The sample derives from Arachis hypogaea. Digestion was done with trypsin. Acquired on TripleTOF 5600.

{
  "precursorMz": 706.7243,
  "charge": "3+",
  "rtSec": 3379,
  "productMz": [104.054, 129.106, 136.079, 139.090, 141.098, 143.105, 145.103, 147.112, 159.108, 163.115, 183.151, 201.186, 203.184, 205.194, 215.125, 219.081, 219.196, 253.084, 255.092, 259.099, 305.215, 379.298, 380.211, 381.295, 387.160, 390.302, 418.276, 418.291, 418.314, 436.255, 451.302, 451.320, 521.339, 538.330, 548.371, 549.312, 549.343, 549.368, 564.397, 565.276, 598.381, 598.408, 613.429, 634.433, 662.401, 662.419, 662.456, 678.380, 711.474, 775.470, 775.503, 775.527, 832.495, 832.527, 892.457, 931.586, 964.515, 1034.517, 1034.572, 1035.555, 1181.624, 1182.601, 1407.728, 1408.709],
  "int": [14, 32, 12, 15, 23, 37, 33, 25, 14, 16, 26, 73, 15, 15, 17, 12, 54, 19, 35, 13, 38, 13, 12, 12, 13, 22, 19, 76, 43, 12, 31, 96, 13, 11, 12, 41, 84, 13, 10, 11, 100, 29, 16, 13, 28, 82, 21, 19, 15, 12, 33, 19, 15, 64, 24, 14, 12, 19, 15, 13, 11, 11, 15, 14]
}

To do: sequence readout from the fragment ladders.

With a charge of 3+, the precursor at m/z 706.7243 amounts to 2117.151 Da as a neutral molecule.

y ladder as read from the C-terminus, with water plus a proton (19.018) as the base:
y1 451.320: +432.302 = K(+304.21)
y2 598.381: +147.061 = F
y3 711.474: +113.093 = L/I
Last y ion to whole peptide (MH+): 1406.68 = a gap, left open

b series, read from the N-terminus, starting from a proton (1.007):
b1 418.291: +417.284 = L/I with the terminal +304.21
b2 549.343: +131.052 = M
b3 662.419: +113.076 = L/I
b4 775.503: +113.084 = L/I
b5 832.527: +57.024 = G
b6 931.586: +99.059 = V

Joining the ladders at b 931.586 and y 711.474: 476.11 = a gap, left open

Putting the steps together: [iTRAQ8plex]-LMLLGV[476.11 Da]LFK[iTRAQ8plex]. This is not a full sequence. Any L could be I.

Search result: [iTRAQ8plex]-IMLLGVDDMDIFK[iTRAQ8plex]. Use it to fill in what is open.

476.11 = DDMD (calculated 476.121)
Its calculated mass is 2117.173 Da, and the precursor gives 2117.151.

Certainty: 99%
Annotated peaks: 598.381 = y_2, 451.320 = y_1, 549.343 = b_2, 662.419 = b_3, 418.291 = b_1, 832.527 = b_5, 305.215 = intact tag, 775.503 = b_4, 390.302 = a_1, 711.474 = y_3, 1407.728 = b_10, 931.586 = b_6, 104.054 = imm. M, 634.433 = a_3, 521.339 = a_2